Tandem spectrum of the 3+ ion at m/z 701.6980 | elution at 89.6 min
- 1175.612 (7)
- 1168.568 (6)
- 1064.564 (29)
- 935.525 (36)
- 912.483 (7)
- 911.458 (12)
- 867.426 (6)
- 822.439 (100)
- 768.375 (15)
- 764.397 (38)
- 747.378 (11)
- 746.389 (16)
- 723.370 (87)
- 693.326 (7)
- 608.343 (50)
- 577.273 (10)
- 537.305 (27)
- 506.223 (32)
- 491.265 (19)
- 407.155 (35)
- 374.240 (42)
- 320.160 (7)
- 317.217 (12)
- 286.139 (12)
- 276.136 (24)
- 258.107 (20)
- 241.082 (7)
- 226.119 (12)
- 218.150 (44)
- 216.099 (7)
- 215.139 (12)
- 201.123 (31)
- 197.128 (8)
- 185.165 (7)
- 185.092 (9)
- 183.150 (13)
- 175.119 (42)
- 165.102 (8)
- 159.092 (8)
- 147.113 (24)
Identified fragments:
- y1, 147.113
- y2-17, 201.123
- b2, 216.099
- y2, 218.150
- internal QE, 258.107
- internal FQ, 276.136
- internal VDA, 286.139
- y3, 317.217
- internal TAF, 320.160
- y4, 374.240
- internal DAYG, 407.155
- b4, 491.265
- y5, 537.305
- y6, 608.343
- y7, 723.370
- b7-18, 746.389
- b7-17, 747.378
- b7, 764.397
- y8, 822.439
- b8, 911.458
- y9, 935.525
- y10, 1064.564
- b10, 1168.568
- y11-17, 1175.612
Assignment: TNKFTTAFQEIVDAYGVAK (prob. 99%)
Mods: none
Molecular formula: C96H147N23O30
Precursor mass error: +1.8 ppm
Intensity explained: 77%
Bond coverage: 14 of 18
Measured neutral mass: 2102.072 Da

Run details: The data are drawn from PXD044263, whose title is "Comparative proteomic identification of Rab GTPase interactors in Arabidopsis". Species: Arabidopsis thaliana. Sample details: strain: Col-0; material: roots; treatment: naphthyl acetic acid; dose: 5 µM; time: 3 days after treatment (17 days growth); medium: 0.3x Murashige and Skoog, 1% sucrose, liquid; extract: anti-GFP co-immunoprecipitation of crosslinked microsomes. Enzyme used for proteolysis: trypsin. MS/MS acquired on Q Exactive.